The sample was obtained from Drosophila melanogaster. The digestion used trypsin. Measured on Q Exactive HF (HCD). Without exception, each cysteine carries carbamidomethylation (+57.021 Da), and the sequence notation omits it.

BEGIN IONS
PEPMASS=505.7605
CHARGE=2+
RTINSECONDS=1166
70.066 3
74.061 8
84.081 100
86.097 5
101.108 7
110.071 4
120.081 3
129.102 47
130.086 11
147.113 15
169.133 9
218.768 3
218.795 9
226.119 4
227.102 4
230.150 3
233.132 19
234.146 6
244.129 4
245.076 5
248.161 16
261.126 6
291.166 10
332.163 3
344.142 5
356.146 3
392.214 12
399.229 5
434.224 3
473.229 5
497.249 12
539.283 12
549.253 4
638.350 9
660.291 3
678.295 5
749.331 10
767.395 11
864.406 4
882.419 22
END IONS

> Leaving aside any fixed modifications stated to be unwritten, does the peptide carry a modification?
The answer is no.

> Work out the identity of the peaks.
- 74.061: immonium T
- 84.081: immonium K-NH3
- 101.108: a1
- 120.081: immonium F
- 129.102: y1-H2O
- 130.086: y1-NH3
- 147.113: y1
- 226.119: b2-H2O
- 227.102: b2-NH3
- 234.146: y2
- 244.129: b2
- 291.166: y3
- 344.142: int(DEV)
- 356.146: b3-NH3
- 392.214: y4
- 497.249: precursor-NH3++
- 539.283: y5
- 638.350: y6
- 767.395: y7
- 864.406: b8
- 882.419: y8

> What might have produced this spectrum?
1. KDEVFTGSK (99%)
Further peaks fit a co-eluting peptide: M(+15.99)LAEDADTK [z=2] - y2 248.161, b2 261.126, b3 332.163, y4 434.224, y5 549.253, y6 678.295, y7 749.331